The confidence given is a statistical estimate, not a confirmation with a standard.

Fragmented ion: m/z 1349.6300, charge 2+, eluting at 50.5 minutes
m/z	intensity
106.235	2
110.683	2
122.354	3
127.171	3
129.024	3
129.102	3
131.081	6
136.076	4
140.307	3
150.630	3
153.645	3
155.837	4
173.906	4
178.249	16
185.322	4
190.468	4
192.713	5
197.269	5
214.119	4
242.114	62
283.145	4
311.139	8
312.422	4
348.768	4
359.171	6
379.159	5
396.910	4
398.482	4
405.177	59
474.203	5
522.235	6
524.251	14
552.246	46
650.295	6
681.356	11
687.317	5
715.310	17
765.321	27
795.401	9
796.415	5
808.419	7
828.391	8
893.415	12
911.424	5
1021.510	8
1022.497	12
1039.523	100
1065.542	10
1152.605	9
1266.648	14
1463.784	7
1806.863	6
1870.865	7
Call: [Delta:H(2)C(2)]-SQYFYIDNDM[Oxidation]INIPFNYQDKK (90%)
Modifications: an acetaldehyde adduct on the N-terminus and oxidation on M10 | Calculated monoisotopic mass: 2697.2421 Da | Observed mass: 2697.245 Da | Order not fixed by the main ion series: S1-Q2, D7-I11, P14-F15, Y17-K21
Labelled peaks: 129.102 is y1-H2O, 136.076 is immonium Y, 214.119 is a2, 242.114 is b2, 283.145 is int. YF-CO, 311.139 is int. YF, 359.171 is int. PFN, 405.177 is b3, 474.203 is int. YFY, 522.235 is int. PFNY, 524.251 is a4, 552.246 is b4, 650.295 is int. PFNYQ, 681.356 is y5, 687.317 is a5, 715.310 is b5, 765.321 is int. PFNYQD, 795.401 is y6, 828.391 is b6, 1021.510 is y8-H2O, 1022.497 is y8-NH3, 1039.523 is y8, 1152.605 is y9, 1266.648 is y10, 1806.863 is y15-CH4SO, 1870.865 is y15

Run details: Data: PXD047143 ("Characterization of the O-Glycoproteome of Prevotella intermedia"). Organism of origin: Prevotella intermedia ATCC 25611 = DSM 20706. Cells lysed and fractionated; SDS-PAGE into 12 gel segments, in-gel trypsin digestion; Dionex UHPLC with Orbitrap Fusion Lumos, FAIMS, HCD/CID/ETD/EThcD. Conditions of this sample: strain: ATCC 25611. The peptides result from digestion with trypsin. Acquired on Orbitrap Fusion Lumos.